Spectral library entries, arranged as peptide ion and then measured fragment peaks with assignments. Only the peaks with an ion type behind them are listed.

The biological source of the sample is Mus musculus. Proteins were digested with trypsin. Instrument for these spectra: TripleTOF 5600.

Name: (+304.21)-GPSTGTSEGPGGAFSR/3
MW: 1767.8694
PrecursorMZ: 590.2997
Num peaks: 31
155.080 16 internal GP
171.075 13 internal ST-H2O
175.117 26 y1
189.086 9 internal ST
245.120 11 y2-NH3
346.184 21 y7^2+
362.232 100 b1
409.217 16 y3
480.256 10 y4
518.323 9 a3
528.307 24 b3-H2O
537.272 27 y5
546.316 24 b3
594.302 95 y6
629.357 17 b4-H2O
647.363 22 b4
686.375 11 b5-H2O
691.357 94 y7
704.389 23 b5
731.350 11 y8-NH3
748.378 70 y8
787.429 18 b6-H2O
805.443 14 b6
859.418 11 y9-H2O
874.471 11 b7-H2O
877.418 20 y9
892.459 9 b7
946.438 11 y10-H2O
964.458 20 y10
1021.524 10 b8
1078.543 9 b9
Confidence: confident